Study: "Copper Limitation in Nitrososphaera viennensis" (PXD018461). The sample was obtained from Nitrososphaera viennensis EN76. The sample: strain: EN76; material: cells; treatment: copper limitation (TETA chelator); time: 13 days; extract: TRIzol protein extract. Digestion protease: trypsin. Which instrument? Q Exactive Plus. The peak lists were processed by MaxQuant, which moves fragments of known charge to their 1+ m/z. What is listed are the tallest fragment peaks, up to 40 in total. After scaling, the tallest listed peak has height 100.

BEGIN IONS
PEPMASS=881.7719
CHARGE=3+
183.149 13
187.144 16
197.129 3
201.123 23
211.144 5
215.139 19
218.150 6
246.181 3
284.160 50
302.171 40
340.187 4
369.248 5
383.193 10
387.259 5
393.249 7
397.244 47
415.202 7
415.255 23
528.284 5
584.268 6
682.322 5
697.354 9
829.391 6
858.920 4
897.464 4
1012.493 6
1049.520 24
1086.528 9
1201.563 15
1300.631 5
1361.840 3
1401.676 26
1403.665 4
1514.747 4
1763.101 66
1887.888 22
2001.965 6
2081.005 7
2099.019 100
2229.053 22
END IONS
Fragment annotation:
183.149,internal-PI-CO
187.144,internal-IT-CO
197.129,y3++
201.123,b2
211.144,internal-PI
215.139,internal-IT
246.181,y2
284.160,b3-H2O
302.171,b3
383.193,internal-PIGD
387.259,a4
393.249,y3
397.244,b4-H2O
415.202,y6++
415.255,b4
528.284,b5-H2O
584.268,internal-PIGDSN
682.322,y5
829.391,y6
1049.520,y18++
1086.528,y8
1201.563,y9
1300.631,y10
1401.676,y11
1514.747,y12
1887.888,y16
2081.005,y18-NH3
2229.053,y19
Proposed sequence: SITLMPIGDSNITVDKEFC[Carbamidomethyl]EFVK
Confidence: 0.99
Formula: C117H187N27O38S2
Monoisotopic mass: 2642.2972 Da
Precursor mass error: -1.2 ppm
Explained intensity: 66%
Bond coverage: 14 of 22
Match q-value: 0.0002
Taxon: Nitrososphaera viennensis
Measured neutral mass: 2642.294 Da